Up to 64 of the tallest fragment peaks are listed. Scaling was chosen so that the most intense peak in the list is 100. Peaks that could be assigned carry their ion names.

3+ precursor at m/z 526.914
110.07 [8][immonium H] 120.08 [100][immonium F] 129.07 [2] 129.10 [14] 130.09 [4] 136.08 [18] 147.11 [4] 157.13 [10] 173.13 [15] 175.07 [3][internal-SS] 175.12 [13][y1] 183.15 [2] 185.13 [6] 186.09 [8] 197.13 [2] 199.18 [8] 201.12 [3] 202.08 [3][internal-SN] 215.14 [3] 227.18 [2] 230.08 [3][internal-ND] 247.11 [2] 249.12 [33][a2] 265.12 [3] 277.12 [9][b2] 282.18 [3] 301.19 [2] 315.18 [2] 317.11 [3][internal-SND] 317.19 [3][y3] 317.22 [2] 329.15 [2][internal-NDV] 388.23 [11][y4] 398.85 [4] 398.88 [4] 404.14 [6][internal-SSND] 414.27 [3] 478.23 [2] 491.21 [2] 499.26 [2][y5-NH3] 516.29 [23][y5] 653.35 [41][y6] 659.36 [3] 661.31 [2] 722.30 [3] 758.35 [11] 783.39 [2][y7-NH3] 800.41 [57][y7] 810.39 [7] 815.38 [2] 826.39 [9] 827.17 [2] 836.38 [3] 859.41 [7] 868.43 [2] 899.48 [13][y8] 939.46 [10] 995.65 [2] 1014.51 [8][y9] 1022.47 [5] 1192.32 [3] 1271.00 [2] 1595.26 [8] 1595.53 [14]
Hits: {"FESSNDVFHQAAAR": "99%"}
Modified residues: none
Elemental formula: C68H99N21O23
Matched intensity: 60%
Bonds covered: 9 of 13
Protein: EF-hand domain-containing protein (A0A5K4F245)
Precursor neutral mass: 1577.720 Da
Order not fixed by the main ion series: F1-E2, S3-N5
Probably co-isolated: TVSGTLYTPEGYHR/3 at m/z 527.59, with b2 = 201.12, y5 = 661.31, y6 = 758.35, y7 = 859.41, y8 = 1022.47

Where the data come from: The sample derives from Schistosoma mansoni. Sample conditions: material: esophageal fragment of adult worm; time: adult, 45 days after mouse infection. The proteins had been digested by trypsin. Instrument used: Q Exactive HF.